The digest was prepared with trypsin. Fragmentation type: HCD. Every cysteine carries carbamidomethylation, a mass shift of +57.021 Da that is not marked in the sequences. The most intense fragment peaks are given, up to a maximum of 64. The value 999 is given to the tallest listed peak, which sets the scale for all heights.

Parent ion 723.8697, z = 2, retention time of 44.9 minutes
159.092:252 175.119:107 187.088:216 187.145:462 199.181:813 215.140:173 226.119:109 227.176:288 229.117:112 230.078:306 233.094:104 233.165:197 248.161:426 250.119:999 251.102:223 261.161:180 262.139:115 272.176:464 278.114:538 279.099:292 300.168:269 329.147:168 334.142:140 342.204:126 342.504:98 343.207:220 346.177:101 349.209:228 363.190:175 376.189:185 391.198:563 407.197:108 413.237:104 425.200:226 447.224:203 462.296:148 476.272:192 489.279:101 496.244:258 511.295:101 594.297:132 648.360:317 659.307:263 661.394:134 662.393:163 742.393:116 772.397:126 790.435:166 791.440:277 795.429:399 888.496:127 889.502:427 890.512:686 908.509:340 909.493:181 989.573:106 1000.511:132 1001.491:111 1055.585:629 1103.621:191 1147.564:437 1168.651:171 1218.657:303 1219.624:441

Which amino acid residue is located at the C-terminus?
Lysine (K).

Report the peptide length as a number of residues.
Its length is 11 residues.

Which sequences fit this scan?
LWFDLLYAYDK (almost certain, 99%)

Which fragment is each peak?
262.139 [y2+] | 425.200 [y3+] | 496.244 [y4+] | 659.307 [y5+] | 772.397 [y6+] | 1000.511 [y8+] | 1147.564 [y9+] | 300.168 [b2+] | 407.197 [y3-H2O+] | 272.176 [a2+] | 159.092 [Imm-W]
Probable second peptide in the scan: NYIFIFGEITTK/2 at m/z 723.39, with 248.161 [y2+] | 278.114 [b2+] | 349.209 [y3+] | 391.198 [b3+] | 462.296 [y4+] | 648.360 [y6+] | 795.429 [y7+] | 908.509 [y8+] | 1055.585 [y9+]